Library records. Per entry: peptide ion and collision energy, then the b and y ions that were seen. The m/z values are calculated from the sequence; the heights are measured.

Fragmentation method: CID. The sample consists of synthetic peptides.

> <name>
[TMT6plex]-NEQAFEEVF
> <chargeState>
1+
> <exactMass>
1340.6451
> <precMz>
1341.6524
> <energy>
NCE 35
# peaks
473.256 / 70 b_2
601.314 / 130 b_3
672.351 / 150 b_4
819.420 / 200 b_5
948.462 / 350 b_6
1077.505 / 829 b_7
1176.573 / 999 b_8

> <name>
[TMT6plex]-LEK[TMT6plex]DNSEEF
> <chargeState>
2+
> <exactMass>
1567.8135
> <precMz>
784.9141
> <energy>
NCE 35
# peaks
343.254 / 60 b_1
424.171 / 70 y_3
472.297 / 859 b_2
529.816 / 190 b_5++
573.332 / 180 b_6++
613.791 / 20 y_8++
625.246 / 30 y_5
637.853 / 839 b_7++
702.375 / 999 b_8++
740.273 / 40 y_6
829.555 / 20 b_3
944.582 / 120 b_4
1058.625 / 10 b_5
1097.531 / 110 y_7
1145.657 / 20 b_6
1226.574 / 100 y_8
1274.699 / 20 b_7

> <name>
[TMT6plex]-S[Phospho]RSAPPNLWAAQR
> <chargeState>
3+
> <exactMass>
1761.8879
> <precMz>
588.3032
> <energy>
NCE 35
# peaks
175.119 / 30 y_1
277.138 / 20 b_2++
303.178 / 20 y_2
316.169 / 30 y_5++
320.654 / 30 b_3++
356.173 / 180 b_4++
372.711 / 20 y_6++
374.215 / 40 y_3
397.169 / 20 b_1
404.699 / 60 b_5++
429.733 / 20 y_7++
445.252 / 140 y_4
453.226 / 30 b_6++
478.259 / 60 y_8++
510.247 / 150 b_7++
526.785 / 529 y_9++
553.270 / 60 b_2
562.304 / 999 y_10++
566.789 / 599 b_8++
605.820 / 70 y_11++
631.331 / 190 y_5
640.302 / 20 b_3
659.829 / 70 b_9++
683.871 / 50 y_12++
695.348 / 50 b_10++
711.339 / 230 b_4
730.866 / 110 b_11++
744.415 / 80 y_6
794.895 / 110 b_12++
808.392 / 20 b_5
858.458 / 50 y_7
955.511 / 120 y_8
1019.487 / 30 b_7
1052.564 / 180 y_9
1123.601 / 30 y_10
1210.633 / 10 y_11

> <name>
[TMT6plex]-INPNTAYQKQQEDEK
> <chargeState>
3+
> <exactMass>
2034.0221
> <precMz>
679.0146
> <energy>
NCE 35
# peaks
276.155 / 150 y_2
324.645 / 10 y_5++
343.254 / 50 b_1
391.182 / 70 y_3
452.722 / 20 y_7++
457.297 / 250 b_2
516.751 / 70 y_8++
520.225 / 60 y_4
554.350 / 20 b_3
598.283 / 130 y_9++
630.351 / 110 b_9++
633.802 / 80 y_10++
648.284 / 260 y_5
668.393 / 90 b_4
694.380 / 70 b_10++
741.347 / 50 y_12++
758.409 / 160 b_11++
769.441 / 100 b_5
776.342 / 140 y_6
789.873 / 40 y_13++
822.931 / 90 b_12++
840.478 / 340 b_6
846.895 / 60 y_14++
880.444 / 999 b_13++
904.437 / 240 y_7
944.966 / 50 b_14++
1003.541 / 170 b_7
1032.496 / 90 y_8
1131.600 / 170 b_8
1195.559 / 90 y_9
1259.695 / 40 b_9
1266.596 / 20 y_10

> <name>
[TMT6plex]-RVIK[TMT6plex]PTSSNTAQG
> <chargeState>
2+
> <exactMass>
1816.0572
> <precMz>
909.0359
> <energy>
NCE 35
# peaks
275.135 / 12 y_3
386.271 / 108 b_1
485.340 / 24 b_2
490.226 / 36 y_5
577.258 / 48 y_6
598.424 / 96 b_3
620.911 / 36 b_7++
664.290 / 36 y_7
666.870 / 60 y_11++
716.404 / 36 y_12++
721.448 / 349 b_9++
765.337 / 36 y_8
771.972 / 337 b_10++
807.491 / 349 b_11++
862.390 / 409 y_9
871.520 / 999 b_12++
955.682 / 325 b_4
1153.782 / 36 b_6
1219.648 / 132 y_10
1240.814 / 12 b_7
1327.846 / 24 b_8
1332.732 / 48 y_11
1431.800 / 60 y_12
1441.889 / 24 b_9

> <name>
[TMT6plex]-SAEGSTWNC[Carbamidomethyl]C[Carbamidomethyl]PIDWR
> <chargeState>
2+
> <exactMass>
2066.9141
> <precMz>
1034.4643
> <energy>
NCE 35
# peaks
317.202 / 30 b_1
361.198 / 689 y_2
388.239 / 40 b_2
476.225 / 10 y_3
517.282 / 140 b_3
574.303 / 50 b_4
661.335 / 90 b_5
686.362 / 90 y_5
704.300 / 10 y_10++
747.816 / 10 y_11++
762.383 / 110 b_6
776.327 / 10 y_12++
846.393 / 70 y_6
948.462 / 90 b_7
1006.423 / 170 y_7
1062.505 / 110 b_8
1120.466 / 100 y_8
1222.536 / 80 b_9
1306.546 / 90 y_9
1382.567 / 140 b_10
1407.593 / 50 y_10
1494.625 / 40 y_11
1551.647 / 150 y_12
1592.703 / 60 b_12
1680.689 / 40 y_13
1707.730 / 999 b_13
1751.726 / 30 y_14
1893.810 / 40 b_14